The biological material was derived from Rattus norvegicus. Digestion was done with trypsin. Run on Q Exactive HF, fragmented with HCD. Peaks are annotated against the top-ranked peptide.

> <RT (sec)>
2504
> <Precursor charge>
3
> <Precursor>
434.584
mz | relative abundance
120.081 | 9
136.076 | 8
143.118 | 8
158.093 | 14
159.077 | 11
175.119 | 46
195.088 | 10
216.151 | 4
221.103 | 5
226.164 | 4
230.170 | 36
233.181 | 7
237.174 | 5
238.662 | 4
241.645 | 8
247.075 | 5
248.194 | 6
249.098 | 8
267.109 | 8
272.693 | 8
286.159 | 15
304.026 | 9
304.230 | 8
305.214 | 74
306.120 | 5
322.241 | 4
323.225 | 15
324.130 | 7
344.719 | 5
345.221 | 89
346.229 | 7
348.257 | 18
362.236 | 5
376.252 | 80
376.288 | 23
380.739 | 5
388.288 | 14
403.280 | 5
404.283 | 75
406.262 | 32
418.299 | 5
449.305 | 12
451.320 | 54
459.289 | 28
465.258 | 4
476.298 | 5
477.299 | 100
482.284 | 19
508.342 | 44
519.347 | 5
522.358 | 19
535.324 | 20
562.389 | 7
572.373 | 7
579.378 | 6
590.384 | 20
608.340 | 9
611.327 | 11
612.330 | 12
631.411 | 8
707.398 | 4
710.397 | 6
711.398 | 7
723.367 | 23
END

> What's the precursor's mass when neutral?
1300.730 Da, i.e. (m/z − 1.00728) × 3.

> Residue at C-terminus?
K (lysine).

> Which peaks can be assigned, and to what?
226.164 is y1²⁺; 305.214 is cleaved tag; 348.257 is a1; 376.252 is b1; 449.305 is a2; 451.320 is y1; 459.289 is b2-H2O; 477.299 is b2; 508.342 is y2; 579.378 is y3; 608.340 is b3; 723.367 is b4

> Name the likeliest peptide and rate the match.
1. [TMTpro]-ATMDAGK[TMTpro] - 99%

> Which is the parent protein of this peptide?
Adenylate kinase 2, mitochondrial (Ak2, P29410), residues 66 to 72.

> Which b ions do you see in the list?
b1, b2, b3 and b4.

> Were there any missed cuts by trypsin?
The peptide contains none.

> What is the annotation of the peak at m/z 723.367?
The identity of the m/z 723.367 peak is b4: the first 4 residues (ATMD), charge 1+.